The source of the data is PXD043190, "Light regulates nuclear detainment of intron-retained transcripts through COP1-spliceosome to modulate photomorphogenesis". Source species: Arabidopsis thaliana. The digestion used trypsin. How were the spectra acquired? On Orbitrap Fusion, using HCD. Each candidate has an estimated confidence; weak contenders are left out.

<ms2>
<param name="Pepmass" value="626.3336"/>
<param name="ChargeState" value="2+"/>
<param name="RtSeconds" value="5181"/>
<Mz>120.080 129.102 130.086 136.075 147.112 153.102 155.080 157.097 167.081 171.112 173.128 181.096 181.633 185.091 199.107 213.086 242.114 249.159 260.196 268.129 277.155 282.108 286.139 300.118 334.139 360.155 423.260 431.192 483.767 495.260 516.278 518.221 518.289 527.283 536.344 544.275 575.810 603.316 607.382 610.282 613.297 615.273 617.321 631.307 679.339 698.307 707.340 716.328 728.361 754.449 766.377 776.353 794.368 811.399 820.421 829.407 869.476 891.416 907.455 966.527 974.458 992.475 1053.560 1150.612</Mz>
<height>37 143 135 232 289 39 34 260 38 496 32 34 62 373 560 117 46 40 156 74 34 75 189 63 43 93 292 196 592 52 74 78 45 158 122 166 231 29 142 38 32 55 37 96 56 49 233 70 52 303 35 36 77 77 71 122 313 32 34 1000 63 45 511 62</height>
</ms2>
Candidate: TPSPDFAIYIK
Estimated probability: 0.99
Modified residues: none | Molecular formula: C60H90N12O17 | Calculated mass: 1250.6547 Da | Cleavages seen: 10 of 10 | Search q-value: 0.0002 | Measured neutral mass: 1250.653 Da | Residues the ladder does not order: none
Fragment matches: 966.53 y8 | 483.77 y8^2 | 199.11 b2 | 1053.56 y9 | 171.11 a2 | 185.09 internal-PS | 869.48 y7 | 754.45 y6 | 423.26 y3 | 147.11 y1 | 157.10 internal-PS-28 | 707.34 internal-PDFAIY | 136.08 immonium Y | 575.81 y10^2 | 431.19 internal-PDFA | 286.14 b3 | 544.28 internal-PDFAI | 527.28 y9^2 | 260.20 y2 | 129.10 y1-18 | 607.38 y5 | 130.09 y1-17 | 829.41 b8 | 536.34 y4 | 213.09 internal-PD | 360.16 internal-PDF | 811.40 b8-18 | 282.11 internal-SPD-18 | 268.13 b3-18 | 716.33 b7 | 300.12 internal-SPD | 974.46 b9-18 | 1150.61 y10 | 615.27 internal-PSPDFA | 495.26 internal-FAIY | 698.31 b7-18 | 992.48 b9 | 334.14 internal-DFA | 249.16 internal-IY-28 | 167.08 internal-PS-18 | 120.08 immonium F | 277.16 internal-IY | 181.10 b2-18